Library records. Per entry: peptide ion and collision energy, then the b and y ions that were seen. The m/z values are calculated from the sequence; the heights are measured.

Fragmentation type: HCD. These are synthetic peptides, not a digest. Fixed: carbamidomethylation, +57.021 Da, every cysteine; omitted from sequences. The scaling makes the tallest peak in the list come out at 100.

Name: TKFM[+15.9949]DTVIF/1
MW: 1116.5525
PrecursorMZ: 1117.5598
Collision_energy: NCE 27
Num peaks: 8
230.150 8 b2
377.218 6 b3
524.254 15 b4
639.281 34 b5
740.328 23 b6
839.397 98 b7
952.481 100 b8
1016.512 2 y8

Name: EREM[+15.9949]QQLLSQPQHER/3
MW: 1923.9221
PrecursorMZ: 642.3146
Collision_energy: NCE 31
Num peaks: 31
175.119 6 y1
221.114 1 y3(2+)
286.151 2 b2
304.162 5 y2
333.670 24 y5(2+)
345.647 6 b5(2+)
397.699 1 y6(2+)
409.677 33 b6(2+)
415.194 3 b3
441.215 13 y7(2+)
441.220 13 y3
466.219 24 b7(2+)
497.757 6 y8(2+)
522.761 8 b8(2+)
554.299 2 y9(2+)
562.229 5 b4
566.277 5 b9(2+)
569.279 5 y4
630.306 1 b10(2+)
666.332 100 y5
690.288 8 b5
794.390 14 y6
818.346 29 b6
875.912 2 b14(2+)
881.422 58 y7
931.430 33 b7
994.506 22 y8
1044.514 12 b8
1107.591 4 y9
1131.546 5 b9
1259.605 5 b10

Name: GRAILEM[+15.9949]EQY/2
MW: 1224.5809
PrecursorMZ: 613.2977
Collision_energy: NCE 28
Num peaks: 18
182.081 40 y1
214.130 7 b2
285.167 6 b3
310.140 18 y2
320.692 3 b6(2+)
394.210 40 b7(2+)
398.251 58 b4
439.182 4 y3
458.731 39 b8(2+)
511.335 88 b5
522.761 13 b9(2+)
586.218 7 y4
640.378 100 b6
715.260 2 y5
787.413 75 b7
828.344 2 y6
916.456 69 b8
1044.514 38 b9

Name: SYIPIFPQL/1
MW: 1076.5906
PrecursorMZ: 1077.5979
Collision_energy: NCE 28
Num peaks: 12
251.103 8 b2
260.160 4 y2
357.213 100 y3
364.187 9 b3
461.239 9 b4
504.282 41 y4
574.324 7 b5
714.419 55 y6
721.392 17 b6
818.445 1 b7
827.503 4 y7
946.503 2 b8

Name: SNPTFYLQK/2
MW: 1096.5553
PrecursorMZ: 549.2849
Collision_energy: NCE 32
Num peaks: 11
147.113 14 y1
202.082 53 b2
275.171 14 y2
299.135 2 b3
388.255 19 y3
400.183 1 b4
448.747 100 y7(2+)
551.319 26 y4
698.387 48 y5
799.435 47 y6
896.488 81 y7

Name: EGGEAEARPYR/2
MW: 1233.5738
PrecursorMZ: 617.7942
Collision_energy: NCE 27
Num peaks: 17
175.119 23 y1
187.071 7 b2
244.093 3 b3
331.690 41 y5(2+)
373.135 4 b4
431.730 46 y7(2+)
435.235 26 y3
444.173 3 b5
524.762 9 y9(2+)
553.273 100 y10(2+)
573.215 12 b6
591.336 2 y4
644.252 3 b7
662.373 23 y5
800.353 16 b8
862.453 2 y7
1060.469 17 b10

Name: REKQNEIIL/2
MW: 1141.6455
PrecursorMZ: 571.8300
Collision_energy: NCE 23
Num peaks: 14
132.102 1 y1
245.186 16 y2
286.151 2 b2
328.677 1 b5(2+)
358.270 1 y3
393.199 5 b6(2+)
414.246 2 b3
449.741 67 b7(2+)
506.283 100 b8(2+)
542.305 2 b4
656.347 1 b5
785.390 6 b6
898.474 24 b7
1011.558 2 b8

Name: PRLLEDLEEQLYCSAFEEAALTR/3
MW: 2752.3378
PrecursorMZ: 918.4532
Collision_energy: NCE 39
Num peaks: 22
175.119 100 y1
276.167 14 y2
362.703 10 b6(2+)
460.288 10 y4
483.766 9 b8(2+)
531.325 22 y5
548.288 19 b9(2+)
609.372 15 b5
612.317 13 b10(2+)
660.367 37 y6
724.399 65 b6
789.410 28 y7
837.483 33 b7
936.479 36 y8
966.525 37 b8
1007.516 28 y9
1094.548 31 y10
1095.568 54 b9
1223.627 23 b10
1254.578 32 y11
1336.711 15 b11
1417.642 21 y12

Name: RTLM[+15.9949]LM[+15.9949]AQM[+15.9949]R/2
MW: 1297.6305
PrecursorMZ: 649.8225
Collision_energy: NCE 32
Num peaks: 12
175.119 100 y1
258.156 13 b2
371.240 12 b3
389.701 16 b6(2+)
518.276 22 b4
521.248 11 y8(2+)
521.250 11 y4
562.767 7 b9(2+)
631.360 23 b5
778.395 17 b6
781.370 10 y6
977.491 27 b8

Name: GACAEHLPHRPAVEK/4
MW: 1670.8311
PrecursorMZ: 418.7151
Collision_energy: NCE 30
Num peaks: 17
129.066 15 b2
147.113 19 y1
276.155 4 y2
289.096 4 b3
311.847 5 y8(3+)
395.228 14 y10(3+)
461.921 25 y12(3+)
466.235 7 b13(3+)
467.267 41 y8(2+)
509.249 11 b14(3+)
515.265 100 y13(3+)
523.809 5 y9(2+)
543.314 5 y5
592.338 6 y10(2+)
656.860 8 y11(2+)
692.378 5 y12(2+)
933.526 6 y8

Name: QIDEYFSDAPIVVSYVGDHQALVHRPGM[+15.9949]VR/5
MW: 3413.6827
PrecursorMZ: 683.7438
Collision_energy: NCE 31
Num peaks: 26
175.119 32 y1
242.150 15 b2
357.177 12 b3
486.219 16 b4
530.276 25 y14(3+)
563.298 32 y15(3+)
575.297 8 y5
576.327 17 y10(2+)
617.653 35 y16(3+)
640.356 19 y11(2+)
646.664 88 y17(3+)
649.283 57 b5
679.686 76 y18(3+)
708.886 68 y12(2+)
712.709 85 y19(3+)
750.404 21 y20(3+)
766.399 23 y13(2+)
782.755 40 y21(3+)
794.910 99 y14(2+)
806.434 13 y22(3+)
844.444 60 y15(2+)
925.976 23 y16(2+)
947.472 10 b25(3+)
969.492 100 y17(2+)
1019.026 46 y18(2+)
1068.560 24 y19(2+)

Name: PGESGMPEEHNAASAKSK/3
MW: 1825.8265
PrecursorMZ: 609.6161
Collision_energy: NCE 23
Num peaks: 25
147.113 7 y1
155.081 19 b2
234.145 17 y2
284.124 34 b3
371.156 14 b4
457.246 8 y9(2+)
521.767 25 y10(2+)
526.211 17 b10(2+)
559.218 26 b6
583.233 31 b11(2+)
586.289 6 y11(2+)
591.346 15 y6
618.751 20 b12(2+)
634.815 100 y12(2+)
654.270 8 b13(2+)
662.383 15 y7
728.846 43 y14(2+)
772.362 53 y15(2+)
776.426 15 y8
785.313 8 b8
797.352 22 b16(2+)
836.883 55 y16(2+)
840.868 7 b17(2+)
865.394 83 y17(2+)
914.356 6 b9